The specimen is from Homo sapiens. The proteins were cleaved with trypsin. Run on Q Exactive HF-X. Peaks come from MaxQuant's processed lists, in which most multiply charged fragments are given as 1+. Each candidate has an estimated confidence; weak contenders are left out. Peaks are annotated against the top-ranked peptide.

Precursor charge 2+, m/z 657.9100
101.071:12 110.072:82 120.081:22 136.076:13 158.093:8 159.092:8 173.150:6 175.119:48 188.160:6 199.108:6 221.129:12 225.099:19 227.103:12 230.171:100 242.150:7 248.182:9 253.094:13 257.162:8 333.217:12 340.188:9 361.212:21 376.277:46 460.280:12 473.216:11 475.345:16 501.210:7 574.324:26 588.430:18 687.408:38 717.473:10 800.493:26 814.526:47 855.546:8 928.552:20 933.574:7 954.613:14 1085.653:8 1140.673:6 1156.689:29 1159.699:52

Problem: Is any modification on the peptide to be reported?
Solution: Yes. To be listed: a TMT 6/10/11-plex tag on the N-terminus.

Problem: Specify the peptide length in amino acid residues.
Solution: It has 9 residues.

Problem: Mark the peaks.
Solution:
ion	m/z
y1	175.119
y7	855.546
y8	954.613
b1	361.212
b2	460.280
b3	574.324
b4	687.408
b5	800.493
b6	928.552
y1-NH3	158.093
y2-NH3	257.162
a1	333.217
Q immonium	101.071
intact tag	230.171

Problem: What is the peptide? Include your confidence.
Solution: [+229.1629]-MVNLLQIVR (very high, 99%)